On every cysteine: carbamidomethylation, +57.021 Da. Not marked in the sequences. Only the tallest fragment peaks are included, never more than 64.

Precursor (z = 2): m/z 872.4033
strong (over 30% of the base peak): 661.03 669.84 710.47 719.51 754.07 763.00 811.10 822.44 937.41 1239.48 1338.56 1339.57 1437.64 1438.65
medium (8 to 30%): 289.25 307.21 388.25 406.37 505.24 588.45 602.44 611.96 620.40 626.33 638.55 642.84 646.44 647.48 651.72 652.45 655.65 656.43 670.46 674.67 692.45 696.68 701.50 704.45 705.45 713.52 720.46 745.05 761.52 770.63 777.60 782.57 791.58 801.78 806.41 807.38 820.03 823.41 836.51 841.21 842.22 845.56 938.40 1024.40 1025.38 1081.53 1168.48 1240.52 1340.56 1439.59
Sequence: GGGGGGFRGFSSGSAVVSGGS
Probability: 0.99
Formula: C72H110N24O27
Share of listed intensity explained: 46%
Taxon: Homo sapiens
Measured neutral mass: 1742.792 Da
Termini: one end was not made by the enzyme
Residues whose order the peaks leave open: F7-S11
Matched peaks:
y4: 307.21
y6: 505.24
y10: 807.38
y15++: 701.50
b11: 937.41
b12: 1024.40
b13: 1081.53
b14: 1168.48
b15: 1239.48
b15++: 620.40
b16: 1338.56
b16++: 669.84
b17: 1437.64
b17++: 719.51
b18++: 763.00
b20++: 820.03
b11 13C: 938.40
b12 13C: 1025.38
b15 13C: 1240.52
b16 13C: 1339.57
b17 13C: 1438.65

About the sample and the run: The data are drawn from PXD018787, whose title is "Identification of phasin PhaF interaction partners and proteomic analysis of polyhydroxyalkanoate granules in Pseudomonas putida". Sampled organism(s): Pseudomonas putida KT2440. Sample conditions: strain: KT2440; material: soluble cell lysate, Ni-Sepharose eluate; treatment: His6-PhaF bait pull-down; medium: M63 nitrogen-limited minimal medium with 15 mM sodium octanoate; time: 24 hours; extract: Ni-Sepharose affinity elution. Protease: trypsin. The instrument was LTQ Orbitrap Velos, and the fragmentation method was CID. Fragment masses are of low resolution, good to about 0.5 m/z.